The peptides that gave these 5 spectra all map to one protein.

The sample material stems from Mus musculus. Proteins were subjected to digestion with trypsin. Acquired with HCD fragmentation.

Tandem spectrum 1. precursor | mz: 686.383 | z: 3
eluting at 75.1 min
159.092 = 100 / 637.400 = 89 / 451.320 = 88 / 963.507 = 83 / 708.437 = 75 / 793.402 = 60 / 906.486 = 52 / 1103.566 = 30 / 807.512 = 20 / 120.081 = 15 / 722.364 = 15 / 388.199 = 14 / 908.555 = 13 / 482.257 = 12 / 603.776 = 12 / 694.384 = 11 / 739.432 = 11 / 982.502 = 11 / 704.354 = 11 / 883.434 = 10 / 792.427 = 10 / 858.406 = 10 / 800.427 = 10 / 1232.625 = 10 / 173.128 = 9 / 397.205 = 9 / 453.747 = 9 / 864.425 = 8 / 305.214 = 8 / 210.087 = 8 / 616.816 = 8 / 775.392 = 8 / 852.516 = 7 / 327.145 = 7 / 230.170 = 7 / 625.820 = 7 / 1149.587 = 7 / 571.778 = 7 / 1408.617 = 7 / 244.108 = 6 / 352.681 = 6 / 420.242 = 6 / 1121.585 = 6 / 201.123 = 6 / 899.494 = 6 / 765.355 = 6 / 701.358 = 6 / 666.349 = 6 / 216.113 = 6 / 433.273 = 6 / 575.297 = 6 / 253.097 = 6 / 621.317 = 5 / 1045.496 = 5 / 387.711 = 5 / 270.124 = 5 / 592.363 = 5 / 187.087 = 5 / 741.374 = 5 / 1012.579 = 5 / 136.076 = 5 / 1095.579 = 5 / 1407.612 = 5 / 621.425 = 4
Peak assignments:
- 159.092: imm(W)
- 173.128: int. TV-CO
- 201.123: int. TV
- 216.113: int. GW-CO
- 244.108: int. GW
- 305.214: whole tag
- 420.242: b1
- 451.320: y1
- 621.317: b4
- 637.400: y2
- 704.354: b5-H2O
- 708.437: y3
- 722.364: b5
- 775.392: b6-H2O
- 793.402: b6
- 807.512: y4
- 906.486: b7
- 908.555: y5
- 963.507: b8
- 1121.585: a9
- 1149.587: b9
- 1232.625: b10-H2O
Assignment: (+304.21)-DGSGTALGWTVAWK(+304.21)
Reliability: 99%

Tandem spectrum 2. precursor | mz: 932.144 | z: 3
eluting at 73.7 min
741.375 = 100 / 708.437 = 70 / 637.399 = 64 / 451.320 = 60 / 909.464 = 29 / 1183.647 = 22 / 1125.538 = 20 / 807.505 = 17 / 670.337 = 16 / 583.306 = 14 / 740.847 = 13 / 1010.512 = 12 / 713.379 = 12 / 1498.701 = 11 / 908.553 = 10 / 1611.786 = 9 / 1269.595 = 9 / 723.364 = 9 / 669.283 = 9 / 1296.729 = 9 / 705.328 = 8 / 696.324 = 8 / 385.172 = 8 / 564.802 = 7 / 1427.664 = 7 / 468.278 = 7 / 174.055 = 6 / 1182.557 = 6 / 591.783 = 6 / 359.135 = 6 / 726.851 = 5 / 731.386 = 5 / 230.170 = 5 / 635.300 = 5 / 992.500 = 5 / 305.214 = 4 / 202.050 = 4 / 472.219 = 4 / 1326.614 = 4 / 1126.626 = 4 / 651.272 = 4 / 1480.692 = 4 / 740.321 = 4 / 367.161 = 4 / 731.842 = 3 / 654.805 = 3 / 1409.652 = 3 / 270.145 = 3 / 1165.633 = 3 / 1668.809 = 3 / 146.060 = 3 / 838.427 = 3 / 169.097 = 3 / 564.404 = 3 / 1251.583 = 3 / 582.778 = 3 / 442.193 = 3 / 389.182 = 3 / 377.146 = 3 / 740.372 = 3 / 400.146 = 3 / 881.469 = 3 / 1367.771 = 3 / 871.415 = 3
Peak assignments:
- 169.097: int. AP
- 270.145: int. PAT
- 305.214: whole tag
- 359.135: int. GW(+31.99)T-H2O
- 377.146: int. GW(+31.99)T
- 385.172: int. PATD
- 389.182: int. LGW(+31.99)
- 442.193: int. PATDG
- 451.320: y1
- 468.278: b1
- 583.306: b2
- 637.399: y2
- 670.337: b3
- 708.437: y3
- 713.379: a4
- 723.364: b4-H2O
- 741.375: b4
- 807.505: y4
- 838.427: b5
- 881.469: a6
- 908.553: y5
- 909.464: b6
- 992.500: b7-H2O
- 1010.512: b7
- 1125.538: b8
- 1126.626: y6
- 1165.633: y7-H2O
- 1182.557: b9
- 1183.647: y7
- 1251.583: b10-H2O
- 1269.595: b10
- 1296.729: y8
- 1326.614: b11
- 1367.771: y9
- 1409.652: b12-H2O
- 1427.664: b12
- 1480.692: b13-H2O
- 1498.701: b13
- 1611.786: b14
- 1668.809: b15
Assignment: (+304.21)-YDSAPATDGSGTALGW(+31.99)TVAWK(+304.21)
Reliability: 90%

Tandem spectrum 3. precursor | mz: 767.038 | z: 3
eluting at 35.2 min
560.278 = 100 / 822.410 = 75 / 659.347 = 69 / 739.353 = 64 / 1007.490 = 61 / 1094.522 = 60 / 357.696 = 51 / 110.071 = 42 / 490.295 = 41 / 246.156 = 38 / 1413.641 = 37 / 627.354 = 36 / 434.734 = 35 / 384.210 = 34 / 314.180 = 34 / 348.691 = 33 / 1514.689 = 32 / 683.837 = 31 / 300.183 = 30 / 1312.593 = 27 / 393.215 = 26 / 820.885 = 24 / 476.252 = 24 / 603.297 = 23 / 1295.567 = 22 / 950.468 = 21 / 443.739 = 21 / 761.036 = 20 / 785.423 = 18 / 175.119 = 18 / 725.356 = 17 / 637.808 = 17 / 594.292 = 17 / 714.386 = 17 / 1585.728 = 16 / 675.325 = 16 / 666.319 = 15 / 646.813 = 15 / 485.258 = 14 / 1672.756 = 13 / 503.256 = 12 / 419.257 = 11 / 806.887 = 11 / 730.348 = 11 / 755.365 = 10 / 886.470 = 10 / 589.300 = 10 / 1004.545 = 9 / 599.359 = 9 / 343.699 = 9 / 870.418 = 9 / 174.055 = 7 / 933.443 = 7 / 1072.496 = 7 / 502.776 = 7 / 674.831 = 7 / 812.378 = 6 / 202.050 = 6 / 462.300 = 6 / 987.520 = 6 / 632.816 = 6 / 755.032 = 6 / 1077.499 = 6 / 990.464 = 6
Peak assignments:
- 110.071: imm(H)
- 175.119: y1
- 246.156: y2
- 314.180: b3++
- 348.691: b4-H2O++
- 357.696: b4++
- 384.210: b5-H2O++
- 393.215: b5++
- 419.257: b1
- 434.734: b6-H2O++
- 443.739: b6++
- 462.300: a2
- 485.258: b7-H2O++
- 490.295: b2
- 503.256: y5
- 560.278: y6
- 594.292: b8-H2O++
- 599.359: a3
- 603.297: b8++
- 627.354: b3
- 637.808: b9-H2O++
- 646.813: b9++
- 659.347: y7
- 666.319: b10-H2O++
- 675.325: b10++
- 714.386: b4
- 730.348: b11-H2O++
- 739.353: b11++
- 761.036: precursor-H2O+++
- 785.423: b5
- 812.378: b12-NH3++
- 820.885: b12++
- 822.410: y8
- 870.418: b13++
- 886.470: b6
- 933.443: y9-NH3
- 950.468: y9
- 987.520: b7
- 990.464: y10-NH3
- 1007.490: y10
- 1077.499: y11-NH3
- 1094.522: y11
- 1295.567: y12-NH3
- 1312.593: y12
- 1413.641: y13
- 1514.689: y14
- 1585.728: y15
- 1672.756: y16
Assignment: (+304.21)-NAHSATTW(+31.99)SGQYVGGAEAR
Reliability: 90%

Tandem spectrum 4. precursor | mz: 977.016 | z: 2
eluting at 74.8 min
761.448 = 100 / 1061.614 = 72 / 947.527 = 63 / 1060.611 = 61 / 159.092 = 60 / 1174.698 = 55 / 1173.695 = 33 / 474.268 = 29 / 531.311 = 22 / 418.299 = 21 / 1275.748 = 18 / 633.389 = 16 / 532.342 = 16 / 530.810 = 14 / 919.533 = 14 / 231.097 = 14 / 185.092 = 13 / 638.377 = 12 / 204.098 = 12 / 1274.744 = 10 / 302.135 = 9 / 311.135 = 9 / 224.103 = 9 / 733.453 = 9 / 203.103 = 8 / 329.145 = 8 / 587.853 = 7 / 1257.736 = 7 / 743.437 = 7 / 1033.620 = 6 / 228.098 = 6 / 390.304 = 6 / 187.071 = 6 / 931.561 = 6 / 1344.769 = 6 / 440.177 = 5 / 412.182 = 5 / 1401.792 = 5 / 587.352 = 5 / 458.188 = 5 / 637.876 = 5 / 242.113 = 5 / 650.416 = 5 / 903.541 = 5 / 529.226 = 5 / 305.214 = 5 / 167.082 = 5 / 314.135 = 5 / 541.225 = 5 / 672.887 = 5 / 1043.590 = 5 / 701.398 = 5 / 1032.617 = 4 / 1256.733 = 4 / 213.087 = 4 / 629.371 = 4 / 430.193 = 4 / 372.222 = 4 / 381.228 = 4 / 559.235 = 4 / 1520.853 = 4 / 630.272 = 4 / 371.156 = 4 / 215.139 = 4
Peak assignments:
- 159.092: imm(W)
- 185.092: int. TT-H2O
- 187.071: y2-NH3
- 203.103: int. TT
- 204.098: y2
- 213.087: int. TE-H2O
- 215.139: int. LT
- 231.097: int. TE
- 302.135: int. TEA
- 305.214: whole tag
- 390.304: a1
- 418.299: b1
- 532.342: b2
- 633.389: b3
- 733.453: a4
- 743.437: b4-H2O
- 761.448: b4
- 919.533: a5
- 947.527: b5
- 1032.617: a6
- 1043.590: b6-NH3
- 1060.611: b6
- 1061.614: b6 isotope
- 1173.695: b7
- 1256.733: b8-H2O
- 1274.744: b8
Assignment: (+304.21)-INTQWLLTSGTTEAN
Reliability: 99%

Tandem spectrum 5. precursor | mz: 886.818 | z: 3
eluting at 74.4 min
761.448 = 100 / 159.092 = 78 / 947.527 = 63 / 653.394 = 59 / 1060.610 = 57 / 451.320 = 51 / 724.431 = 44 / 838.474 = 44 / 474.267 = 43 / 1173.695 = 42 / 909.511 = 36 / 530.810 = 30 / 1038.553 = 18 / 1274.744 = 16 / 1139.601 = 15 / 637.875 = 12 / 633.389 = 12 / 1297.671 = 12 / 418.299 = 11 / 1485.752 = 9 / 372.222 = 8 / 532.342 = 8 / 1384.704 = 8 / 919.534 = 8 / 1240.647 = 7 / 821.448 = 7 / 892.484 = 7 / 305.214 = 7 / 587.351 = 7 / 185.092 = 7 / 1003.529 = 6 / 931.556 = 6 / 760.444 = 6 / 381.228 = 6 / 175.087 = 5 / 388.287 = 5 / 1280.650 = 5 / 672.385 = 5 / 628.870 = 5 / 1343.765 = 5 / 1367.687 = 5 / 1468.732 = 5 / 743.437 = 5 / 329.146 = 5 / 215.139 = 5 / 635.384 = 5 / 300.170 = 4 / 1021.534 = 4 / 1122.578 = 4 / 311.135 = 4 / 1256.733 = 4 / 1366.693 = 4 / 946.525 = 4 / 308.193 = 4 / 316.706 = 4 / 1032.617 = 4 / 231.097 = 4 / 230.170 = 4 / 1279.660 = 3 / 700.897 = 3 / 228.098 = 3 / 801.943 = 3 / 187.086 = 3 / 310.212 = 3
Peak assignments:
- 159.092: imm(W)
- 215.139: int. LT
- 231.097: int. TE
- 300.170: int. WL
- 305.214: whole tag
- 418.299: b1
- 451.320: y1
- 532.342: b2
- 633.389: b3
- 635.384: y2-H2O
- 653.394: y2
- 724.431: y3
- 743.437: b4-H2O
- 761.448: b4
- 821.448: y4-NH3
- 838.474: y4
- 892.484: y5-NH3
- 909.511: y5
- 919.534: a5
- 947.527: b5
- 1021.534: y6-NH3
- 1032.617: a6
- 1038.553: y6
- 1060.610: b6
- 1122.578: y7-NH3
- 1139.601: y7
- 1173.695: b7
- 1240.647: y8
- 1256.733: b8-H2O
- 1274.744: b8
- 1279.660: y9-H2O
- 1280.650: y9-NH3
- 1297.671: y9
- 1343.765: b9-H2O
- 1366.693: y10-H2O
- 1367.687: y10-NH3
- 1384.704: y10
- 1468.732: y11-NH3
- 1485.752: y11
Assignment: (+304.21)-INTQWLLTSGTTEANAW(+15.99)K(+304.21)
Reliability: 90%

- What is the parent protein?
  Streptavidin (P22629, Streptomyces avidinii).

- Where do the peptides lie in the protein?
  YDSAPATDGSGTALGWTVAWK (84-104), DGSGTALGWTVAWK (91-104), NAHSATTWSGQYVGGAEAR (109-127), INTQWLLTSGTTEAN (128-142), INTQWLLTSGTTEANAWK (128-145).

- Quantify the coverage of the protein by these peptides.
  A total of 58 of 183 residues (32%).